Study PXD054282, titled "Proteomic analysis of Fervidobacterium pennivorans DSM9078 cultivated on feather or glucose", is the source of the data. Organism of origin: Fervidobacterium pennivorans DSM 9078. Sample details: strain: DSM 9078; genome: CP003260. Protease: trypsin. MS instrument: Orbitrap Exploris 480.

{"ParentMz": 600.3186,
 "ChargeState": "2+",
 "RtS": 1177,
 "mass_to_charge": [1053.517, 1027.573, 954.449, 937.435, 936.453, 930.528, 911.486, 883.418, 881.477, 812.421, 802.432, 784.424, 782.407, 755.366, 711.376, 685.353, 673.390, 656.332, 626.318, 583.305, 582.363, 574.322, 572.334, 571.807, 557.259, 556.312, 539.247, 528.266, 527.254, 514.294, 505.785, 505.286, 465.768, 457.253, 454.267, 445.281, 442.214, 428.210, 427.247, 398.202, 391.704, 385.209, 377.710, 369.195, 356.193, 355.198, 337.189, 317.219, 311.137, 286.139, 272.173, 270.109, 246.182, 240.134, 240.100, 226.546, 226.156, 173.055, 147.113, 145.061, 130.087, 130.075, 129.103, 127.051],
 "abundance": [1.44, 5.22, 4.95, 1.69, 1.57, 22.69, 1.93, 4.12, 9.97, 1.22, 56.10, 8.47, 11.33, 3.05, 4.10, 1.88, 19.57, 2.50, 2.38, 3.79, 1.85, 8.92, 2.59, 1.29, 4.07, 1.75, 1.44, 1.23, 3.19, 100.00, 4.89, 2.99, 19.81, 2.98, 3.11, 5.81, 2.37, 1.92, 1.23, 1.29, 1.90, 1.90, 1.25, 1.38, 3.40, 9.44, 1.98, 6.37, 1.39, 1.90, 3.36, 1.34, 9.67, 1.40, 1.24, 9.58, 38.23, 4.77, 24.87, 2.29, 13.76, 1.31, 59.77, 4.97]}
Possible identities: {"GDPKEVEQAVK": "99%"}
Chemical formula: C51H86N14O19 | Precursor mass error: +2.7 ppm | Share of listed intensity explained: 84% | Cleavages seen: 10 of 10 | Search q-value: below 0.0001 | Taxon: Fervidobacterium pennivorans | Observed mass: 1198.623 Da | Residues whose order the peaks leave open: none
Assignments:
ion	m/z
y1-H2O+	129.103
y1-NH3+	130.087
a2+	145.061
y1+	147.113
b2+	173.055
internal PK	226.156
y2+	246.182
b3+	270.109
y3+	317.219
internal PKE-H2O	337.189
internal PKE	355.198
b4+	398.202
b8++	442.214
y4+	445.281
internal PKEV	454.267
y8-NH3++	457.253
y8++	465.768
y9-H2O++	505.286
y9-NH3++	505.785
y9++	514.294
y5-H2O+	556.312
y10++	571.807
y5+	574.322
b6+	626.318
y6+	673.390
b7+	755.366
y7-H2O+	784.424
y7+	802.432
b8+	883.418
y8+	930.528
b9-H2O+	936.453
b9-NH3+	937.435
b9+	954.449
y9+	1027.573
b10+	1053.517